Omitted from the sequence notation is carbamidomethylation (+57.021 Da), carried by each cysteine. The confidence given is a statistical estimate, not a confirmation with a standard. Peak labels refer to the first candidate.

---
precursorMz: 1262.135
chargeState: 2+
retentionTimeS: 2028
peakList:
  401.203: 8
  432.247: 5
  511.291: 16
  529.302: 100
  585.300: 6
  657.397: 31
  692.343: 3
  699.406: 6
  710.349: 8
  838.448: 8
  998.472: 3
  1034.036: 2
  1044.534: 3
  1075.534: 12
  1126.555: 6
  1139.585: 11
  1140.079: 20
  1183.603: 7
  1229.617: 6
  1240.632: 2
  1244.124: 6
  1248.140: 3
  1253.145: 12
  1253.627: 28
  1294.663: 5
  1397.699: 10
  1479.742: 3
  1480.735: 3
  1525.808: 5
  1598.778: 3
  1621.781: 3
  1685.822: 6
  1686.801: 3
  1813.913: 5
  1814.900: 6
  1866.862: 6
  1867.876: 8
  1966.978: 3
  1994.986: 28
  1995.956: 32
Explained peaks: 432.25 -> y4, 511.29 -> y5-H2O, 529.30 -> y5, 585.30 -> b7, 699.41 -> y7, 838.45 -> b10, 998.47 -> y25^2+, 1044.53 -> y12, 1075.53 -> y27^2+, 1126.56 -> b14, 1229.62 -> y15, 1253.15 -> precursor-H2O^2+, 1253.63 -> precursor-NH3^2+, 1294.66 -> b16, 1397.70 -> y17, 1479.74 -> b19, 1480.74 -> b19 iso1, 1598.78 -> y20, 1685.82 -> y21, 1966.98 -> a26, 1994.99 -> b26, 1995.96 -> y25
Leading candidate: KTGSPGGPGVSGGSPAGGAGGGSSGLPPSTK [90%]
Formula: C104H171N33O40; Share of listed intensity explained: 69%; Bond coverage: 11 of 30; Protein match: Cytoplasmic dynein 1 light intermediate chain 1 (DYNC1LI1, Q9Y6G9); Position in protein: 455-485; Organism: Homo sapiens; Order not fixed by the main ion series: K1-S4, P5-G6, P8-V10, G12-S14, P15-A16, G17-A19, G20-S24, G25-L26, P28-K31

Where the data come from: The sample derives from Homo sapiens. Protease: trypsin. Fragmented using HCD.